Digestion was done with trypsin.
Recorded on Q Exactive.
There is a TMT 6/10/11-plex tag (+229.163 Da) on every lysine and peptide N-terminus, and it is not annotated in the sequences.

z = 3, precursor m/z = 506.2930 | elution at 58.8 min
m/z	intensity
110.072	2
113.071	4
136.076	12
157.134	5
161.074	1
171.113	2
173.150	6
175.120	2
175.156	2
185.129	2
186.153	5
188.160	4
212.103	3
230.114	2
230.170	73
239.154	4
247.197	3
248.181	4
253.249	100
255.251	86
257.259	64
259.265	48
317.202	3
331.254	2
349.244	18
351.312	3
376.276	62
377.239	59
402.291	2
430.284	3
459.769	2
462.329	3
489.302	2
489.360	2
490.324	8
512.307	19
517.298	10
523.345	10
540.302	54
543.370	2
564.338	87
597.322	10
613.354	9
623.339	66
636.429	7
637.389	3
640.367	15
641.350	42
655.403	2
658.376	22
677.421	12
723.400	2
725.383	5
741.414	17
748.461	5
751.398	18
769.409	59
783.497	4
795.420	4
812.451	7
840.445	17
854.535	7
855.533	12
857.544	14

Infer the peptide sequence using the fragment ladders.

The precursor m/z of 506.2930 at charge 3+ translates to a neutral mass of 1515.857 Da.

In the y series, reading runs from the C-terminus and begins at water plus a proton (19.018):
y1 376.276: +357.258 = K(+229.16)
y3 564.338: +188.062 = a gap (could be G + M, or S + T, in either order)
y4 677.421: +113.083 = L/I
y5 748.461: +71.040 = A
Step from the last y ion to MH+: 768.40 = a gap that this step does not resolve

Take a proton (1.007) as the start and read the b series from the N-terminus:
b1 377.239: +376.232 = F with the terminal +229.16
b2 540.302: +163.063 = Y
b3 641.350: +101.048 = T
b4 769.409: +128.059 = Q
b5 840.445: +71.036 = A

These steps get as far as FYTQAL[gap 188.062]K, leaving the gaps open. I and L are not distinguished.

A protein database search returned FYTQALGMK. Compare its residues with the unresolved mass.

The gap of 188.062 is GM, calculated 188.062.
Calculated mass 1515.853 Da; observed 1515.857 Da.

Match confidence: 99%
Marked peaks:
564.338 y3
230.170 cleaved tag
623.339 b3-H2O
376.276 y1
769.409 b4
377.239 b1
540.302 b2
641.350 b3
512.307 a2
349.244 a1
751.398 b4-H2O
840.445 b5
741.414 a4
136.076 immonium Y
677.421 y4
613.354 a3
812.451 a5
748.461 y5
157.134 internal-AL-CO
212.103 internal-TQ-H2O
185.129 internal-AL
489.302 y2-H2O
171.113 internal-LG
230.114 internal-TQ